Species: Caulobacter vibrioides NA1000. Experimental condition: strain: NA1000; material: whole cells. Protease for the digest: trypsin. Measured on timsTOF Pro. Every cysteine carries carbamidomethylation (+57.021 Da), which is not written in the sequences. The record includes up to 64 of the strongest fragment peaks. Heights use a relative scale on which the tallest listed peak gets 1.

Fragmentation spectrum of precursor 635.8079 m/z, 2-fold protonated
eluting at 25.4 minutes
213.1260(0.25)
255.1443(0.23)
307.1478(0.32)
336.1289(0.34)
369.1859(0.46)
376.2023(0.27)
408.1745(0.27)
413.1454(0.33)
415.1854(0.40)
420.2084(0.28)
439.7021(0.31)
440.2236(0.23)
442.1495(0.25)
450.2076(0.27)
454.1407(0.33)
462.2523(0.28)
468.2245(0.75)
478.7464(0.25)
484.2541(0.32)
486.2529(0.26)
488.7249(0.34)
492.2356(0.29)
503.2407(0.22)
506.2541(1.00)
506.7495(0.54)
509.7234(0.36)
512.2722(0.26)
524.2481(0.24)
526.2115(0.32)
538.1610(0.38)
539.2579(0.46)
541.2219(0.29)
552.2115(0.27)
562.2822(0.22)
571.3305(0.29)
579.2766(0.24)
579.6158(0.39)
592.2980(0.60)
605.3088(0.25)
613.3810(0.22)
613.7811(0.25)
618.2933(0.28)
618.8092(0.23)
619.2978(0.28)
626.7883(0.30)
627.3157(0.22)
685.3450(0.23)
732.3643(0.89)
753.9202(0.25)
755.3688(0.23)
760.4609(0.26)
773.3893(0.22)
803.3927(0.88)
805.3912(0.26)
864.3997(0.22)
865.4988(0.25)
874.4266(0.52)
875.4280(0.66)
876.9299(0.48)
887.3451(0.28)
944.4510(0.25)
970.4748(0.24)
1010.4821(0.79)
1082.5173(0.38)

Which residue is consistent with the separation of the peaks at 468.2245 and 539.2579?
Spacing 71.0334 -> alanine (A), residue mass 71.0371.

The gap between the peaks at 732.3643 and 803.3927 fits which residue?
The peaks are 71.0284 apart, matching alanine (A) with residue mass 71.0371.

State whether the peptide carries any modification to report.
No, none to report.

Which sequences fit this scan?
STAHAAGWQWR [almost certain, 99%]

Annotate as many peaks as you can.
450.2076 b5-H2O; 468.2245 b5; 506.2541 y8 2+; 539.2579 b6; 592.2980 y10 2+; 732.3643 y5; 803.3927 y6; 874.4266 y7; 1082.5173 y9

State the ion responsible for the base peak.
m/z 506.2541, ion y8 2+, the last 8 residues (HAAGWQWR), charge 2+.

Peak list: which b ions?
b5 and b6.

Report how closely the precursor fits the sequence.
The error is +0.7 ppm relative to the theoretical m/z of 635.8074.

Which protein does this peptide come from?
Tryptophan halogenase (CCNA_00828, A0A0H3C4P5), residues 263 to 273.